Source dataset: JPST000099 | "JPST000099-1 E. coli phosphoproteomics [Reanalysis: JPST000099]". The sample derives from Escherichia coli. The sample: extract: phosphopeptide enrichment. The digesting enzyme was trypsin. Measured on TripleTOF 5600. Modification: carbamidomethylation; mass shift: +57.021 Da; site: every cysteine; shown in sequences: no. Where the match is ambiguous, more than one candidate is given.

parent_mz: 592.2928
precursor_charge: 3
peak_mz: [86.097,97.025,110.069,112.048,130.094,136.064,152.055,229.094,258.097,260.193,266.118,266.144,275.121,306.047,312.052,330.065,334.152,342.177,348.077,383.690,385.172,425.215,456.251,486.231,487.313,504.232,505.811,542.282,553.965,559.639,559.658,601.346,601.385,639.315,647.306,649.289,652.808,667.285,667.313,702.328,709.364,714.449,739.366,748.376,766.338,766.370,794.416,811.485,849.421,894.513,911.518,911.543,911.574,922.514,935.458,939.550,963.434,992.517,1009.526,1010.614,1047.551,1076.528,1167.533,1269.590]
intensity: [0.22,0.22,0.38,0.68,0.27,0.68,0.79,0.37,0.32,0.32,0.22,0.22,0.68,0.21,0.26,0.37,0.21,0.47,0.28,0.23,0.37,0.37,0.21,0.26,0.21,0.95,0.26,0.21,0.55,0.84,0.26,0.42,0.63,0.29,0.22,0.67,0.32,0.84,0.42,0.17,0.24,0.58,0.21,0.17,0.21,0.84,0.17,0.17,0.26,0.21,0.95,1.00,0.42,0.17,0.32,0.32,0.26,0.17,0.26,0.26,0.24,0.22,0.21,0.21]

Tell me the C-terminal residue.
That is lysine (K).

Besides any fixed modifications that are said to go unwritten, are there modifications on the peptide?
Yes, the peptide has phosphorylation on T7.

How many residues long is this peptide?
The peptide is 14 residues long.

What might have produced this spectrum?
HHQTYVT[Phospho]NLNNLIK, probability 99%

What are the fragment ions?
911.543: y8-H3PO4
504.232: b4
559.639: precursor-H3PO4+++
667.285: b5
766.370: b6
275.121: b2
649.289: b5-H2O
714.449: y6
342.177: int NLN
110.069: H immonium
229.094: int NN
385.172: b3-H2O
260.193: y2
652.808: b11-H3PO4++
505.811: y9-H3PO4++
963.434: b8-H3PO4
1009.526: y8
1010.614: y9-H3PO4
709.364: b12-H3PO4++
383.690: b6++
86.097: L/I immonium
1076.528: b9-H3PO4
334.152: b5++

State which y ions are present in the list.
y2, y6 and y8.

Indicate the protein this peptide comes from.
Superoxide dismutase [Fe] (sodB, P0AGD5), residues 31 to 44.

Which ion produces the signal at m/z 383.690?
Assignment for m/z 383.690: b6++, i.e. the first 6 residues (HHQTYV), charge 2+.

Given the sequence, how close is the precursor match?
Calculation gives m/z 592.2927, hence an error of +0.1 ppm.